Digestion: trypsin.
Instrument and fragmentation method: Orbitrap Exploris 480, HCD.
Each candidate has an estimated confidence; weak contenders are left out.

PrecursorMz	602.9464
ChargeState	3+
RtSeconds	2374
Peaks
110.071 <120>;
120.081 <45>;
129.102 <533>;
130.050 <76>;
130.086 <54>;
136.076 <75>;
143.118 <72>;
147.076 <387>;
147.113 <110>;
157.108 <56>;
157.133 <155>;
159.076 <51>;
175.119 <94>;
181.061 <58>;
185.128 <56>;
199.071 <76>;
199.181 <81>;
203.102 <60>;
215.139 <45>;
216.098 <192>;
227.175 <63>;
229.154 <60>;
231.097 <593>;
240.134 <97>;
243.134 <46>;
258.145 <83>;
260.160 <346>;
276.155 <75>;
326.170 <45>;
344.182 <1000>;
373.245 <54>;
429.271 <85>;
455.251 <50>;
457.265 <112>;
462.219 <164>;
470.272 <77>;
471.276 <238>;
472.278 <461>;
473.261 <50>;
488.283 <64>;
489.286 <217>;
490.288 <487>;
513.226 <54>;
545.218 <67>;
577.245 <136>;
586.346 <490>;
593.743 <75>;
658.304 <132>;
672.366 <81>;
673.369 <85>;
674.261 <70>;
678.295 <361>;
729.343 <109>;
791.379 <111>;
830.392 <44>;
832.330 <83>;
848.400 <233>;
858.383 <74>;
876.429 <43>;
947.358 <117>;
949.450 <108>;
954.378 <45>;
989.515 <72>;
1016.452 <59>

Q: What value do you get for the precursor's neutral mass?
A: 1805.817 Da; that is (m/z − 1.00728) times 3.

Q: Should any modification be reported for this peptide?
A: None.

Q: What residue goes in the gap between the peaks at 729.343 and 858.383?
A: The distance between the peaks is 129.040, which fits the residue mass of glutamate (E), 129.043.

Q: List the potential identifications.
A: ALKDDDAETGLTDGEEK
Chance of being right: 99%

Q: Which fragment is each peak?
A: y(1)-H2O (129.102), y(6) (678.295), y(8) (848.400), y(4) (462.219), a(2) (157.133), y(5) (577.245), b(6) (658.304), y(7) (791.379), y(1) (147.113), b(7) (729.343), y(9) (949.450), y(2)-H2O (258.145), y(2) (276.155), b(8) (858.383), y(3)²⁺ (203.102), b(10) (1016.452), b(2) (185.128), y(1)-NH3 (130.086), y(8)-H2O (830.392)

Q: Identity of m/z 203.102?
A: Identity of m/z 203.102: y(3)²⁺ - the last 3 residues (EEK), charge 2+.

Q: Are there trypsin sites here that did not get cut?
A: 1 found, after K3.

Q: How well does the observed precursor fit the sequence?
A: A theoretical m/z of 602.9462 puts the error at +0.4 ppm.